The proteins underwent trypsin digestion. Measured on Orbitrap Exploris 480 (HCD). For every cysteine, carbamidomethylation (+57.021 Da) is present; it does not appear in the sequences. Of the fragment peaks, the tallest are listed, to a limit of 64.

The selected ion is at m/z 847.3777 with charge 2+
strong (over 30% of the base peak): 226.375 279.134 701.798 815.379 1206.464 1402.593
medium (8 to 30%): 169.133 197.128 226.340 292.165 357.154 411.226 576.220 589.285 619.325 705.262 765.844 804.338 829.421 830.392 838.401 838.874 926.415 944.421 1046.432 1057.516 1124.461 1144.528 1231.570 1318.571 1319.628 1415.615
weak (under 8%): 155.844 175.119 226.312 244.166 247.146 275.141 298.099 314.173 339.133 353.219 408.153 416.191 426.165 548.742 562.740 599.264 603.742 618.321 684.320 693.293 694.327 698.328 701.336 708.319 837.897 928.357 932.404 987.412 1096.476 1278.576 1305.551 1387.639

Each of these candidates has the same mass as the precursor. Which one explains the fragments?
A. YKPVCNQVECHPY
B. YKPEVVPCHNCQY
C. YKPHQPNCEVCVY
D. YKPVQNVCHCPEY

A, i.e. YKPVCNQVECHPY. The number of matched b and y ions is 17 for A, 5 for B, 5 for C and 8 for D.

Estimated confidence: 0.99
Peak annotations:
279.134,y2
416.191,y3
576.220,y4
705.262,y5
804.338,y6
932.404,y7
1046.432,y8
1206.464,y9
603.742,y9(2+)
1305.551,y10
1402.593,y11
701.798,y11(2+)
765.844,y12(2+)
292.165,b2
1278.576,b10
1415.615,b11
708.319,b11(2+)
693.293,y11-NH3(2+)
275.141,b2-NH3
838.874,precursor-NH3(2+)
169.133,internal-PV-CO
197.128,internal-PV
298.099,internal-CH
599.264,internal-PVCNQ
698.328,internal-PVCNQV